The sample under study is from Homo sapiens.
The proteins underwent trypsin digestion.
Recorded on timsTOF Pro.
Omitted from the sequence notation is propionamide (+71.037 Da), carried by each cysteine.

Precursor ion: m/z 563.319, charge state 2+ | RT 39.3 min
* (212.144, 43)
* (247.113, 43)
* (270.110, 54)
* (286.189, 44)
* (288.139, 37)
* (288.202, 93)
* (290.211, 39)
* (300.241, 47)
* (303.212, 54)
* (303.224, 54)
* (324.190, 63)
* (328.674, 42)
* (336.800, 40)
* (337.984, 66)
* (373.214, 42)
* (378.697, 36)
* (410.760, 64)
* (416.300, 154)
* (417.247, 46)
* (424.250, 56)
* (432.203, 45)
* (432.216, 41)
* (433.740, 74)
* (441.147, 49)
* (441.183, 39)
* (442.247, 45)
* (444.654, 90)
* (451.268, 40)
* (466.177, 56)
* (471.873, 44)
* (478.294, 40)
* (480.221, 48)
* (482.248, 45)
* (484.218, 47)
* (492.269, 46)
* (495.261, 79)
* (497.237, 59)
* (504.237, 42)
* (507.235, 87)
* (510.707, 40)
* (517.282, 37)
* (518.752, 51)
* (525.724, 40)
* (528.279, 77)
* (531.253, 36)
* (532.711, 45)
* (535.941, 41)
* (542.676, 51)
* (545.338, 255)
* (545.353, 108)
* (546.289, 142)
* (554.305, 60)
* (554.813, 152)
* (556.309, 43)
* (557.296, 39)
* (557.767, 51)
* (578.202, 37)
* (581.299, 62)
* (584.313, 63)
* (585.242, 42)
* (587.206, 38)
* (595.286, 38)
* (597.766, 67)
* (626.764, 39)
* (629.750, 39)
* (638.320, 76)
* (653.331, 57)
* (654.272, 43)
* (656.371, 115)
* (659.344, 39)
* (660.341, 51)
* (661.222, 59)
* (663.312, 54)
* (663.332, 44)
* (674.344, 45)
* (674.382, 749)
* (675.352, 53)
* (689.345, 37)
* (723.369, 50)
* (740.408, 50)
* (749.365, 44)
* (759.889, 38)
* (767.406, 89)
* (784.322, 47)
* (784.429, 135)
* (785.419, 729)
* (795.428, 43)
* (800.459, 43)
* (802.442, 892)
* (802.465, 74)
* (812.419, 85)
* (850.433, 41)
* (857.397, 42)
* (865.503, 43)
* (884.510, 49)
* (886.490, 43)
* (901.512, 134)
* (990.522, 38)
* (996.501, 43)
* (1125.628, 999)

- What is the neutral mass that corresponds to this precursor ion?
  It comes to 1124.623 Da, via (m/z − 1.00728) × 2.

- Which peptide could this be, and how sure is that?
  [Gln->pyro-Glu]-QLVQEELRK (0.99)

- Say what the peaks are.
  1125.628 is prec; 802.442 is y6; 674.382 is y5; 785.419 is y6-NH3; 545.338 is y4; 416.300 is y3; 554.813 is prec-NH3 2+; 784.429 is y6-H2O; 901.512 is y7; 656.371 is y5-H2O; 528.279 is internal EELR; 324.190 is b3; 581.299 is b5; 554.305 is prec-H2O 2+; 303.212 is y2; 442.247 is y7-H2O 2+; 286.189 is y2-NH3; 451.268 is y7 2+

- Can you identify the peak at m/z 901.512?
  m/z 901.512 is assigned as y7, that is, the last 7 residues (VQEELRK), charge 1+.

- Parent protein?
  Serine/threonine-protein kinase MRCK beta (CDC42BPB, Q9Y5S2), residues 891 to 899.